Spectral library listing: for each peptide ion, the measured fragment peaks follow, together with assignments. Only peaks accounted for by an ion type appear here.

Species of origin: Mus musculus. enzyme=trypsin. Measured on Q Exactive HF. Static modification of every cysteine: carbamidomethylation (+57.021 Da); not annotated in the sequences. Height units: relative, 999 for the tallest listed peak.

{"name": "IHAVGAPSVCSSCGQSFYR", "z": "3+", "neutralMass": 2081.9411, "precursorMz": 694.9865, "mass_to_charge": [101.071, 110.071, 120.081, 133.043, 136.076, 175.119, 216.098, 251.150, 322.186, 549.313, 572.281, 715.385, 733.399, 757.360, 832.466, 917.390, 1004.422, 1091.451, 1251.484], "h": [165, 207, 818, 552, 215, 550, 181, 211, 190, 999, 205, 314, 281, 626, 221, 228, 528, 577, 298], "ann": ["Imm-Q", "Imm-H", "Imm-F", "Imm-C(cam)", "Imm-Y", "y1", "int(QS)", "b2", "b3", "b6", "y4", "b8-H2O", "b8", "y6", "b9", "y7", "y8", "y9", "y10"]}
Estimated probability: 99%

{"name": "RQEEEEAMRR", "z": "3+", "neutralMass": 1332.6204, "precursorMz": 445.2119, "mass_to_charge": [102.055, 112.087, 157.108, 175.119, 267.152, 285.166, 314.192, 331.673, 396.194, 414.209, 439.210, 439.538, 460.716, 516.270, 525.236, 533.295, 543.251, 580.260, 589.265, 644.297, 645.311, 655.265, 672.293, 773.338, 801.335], "h": [462, 235, 110, 516, 778, 104, 88, 528, 275, 253, 113, 999, 140, 285, 96, 64, 396, 260, 557, 105, 143, 62, 406, 95, 324], "ann": ["Imm-E", "Imm-R-NH3", "y1-H2O", "y1", "y4++", "b2", "y2-NH3", "y5++", "y6++", "b3", "precursor-H2O+++", "precursor-NH3+++", "y7++", "y4-NH3", "y8++", "y4", "b4", "b9++", "y9++", "a5", "y5-NH3", "b5-NH3", "b5", "a6", "b6"]}
Estimated probability: 99%

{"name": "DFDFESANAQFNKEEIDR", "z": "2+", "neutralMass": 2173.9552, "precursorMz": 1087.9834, "mass_to_charge": [120.081, 175.119, 235.108, 263.102, 277.117, 290.145, 378.129, 392.146, 403.230, 497.206, 525.196, 532.273, 654.235, 661.315, 682.334, 717.854, 761.369, 789.410, 825.891, 899.421, 903.449, 956.945, 997.395, 1030.466, 1030.969, 1050.521, 1078.977, 1079.471, 1178.578, 1249.615, 1346.633, 1363.662, 1434.687, 1504.714, 1521.730, 1650.754, 1651.749], "h": [304, 634, 435, 434, 160, 184, 999, 164, 218, 80, 167, 325, 139, 309, 112, 102, 325, 203, 114, 265, 259, 83, 116, 73, 144, 360, 106, 194, 320, 296, 91, 307, 154, 123, 283, 81, 111], "ann": ["Imm-F", "y1", "a2", "b2", "int(FE)", "y2", "b3", "int(DFE)", "y3", "a4", "b4", "y4", "b5", "y5", "y11++", "y12++", "y13++", "y6", "y14++", "y15++", "y7", "y16++", "b9", "y17++", "y17++ isotope", "y8", "precursor-H2O++", "precursor-NH3++", "y9", "y10", "y11-NH3", "y11", "y12", "y13-NH3", "y13", "y14", "y14 isotope"]}
Estimated probability: 99%

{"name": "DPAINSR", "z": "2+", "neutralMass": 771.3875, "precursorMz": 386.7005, "mass_to_charge": [112.087, 158.093, 175.119, 245.123, 262.151, 284.124, 358.183, 359.167, 376.193, 472.251, 489.278], "h": [23, 26, 176, 31, 336, 112, 36, 227, 999, 65, 343], "ann": ["Imm-R-NH3", "y1-NH3", "y1", "y2-NH3", "y2", "b3", "y3-H2O", "y3-NH3", "y3", "y4-NH3", "y4"]}
Estimated probability: 95%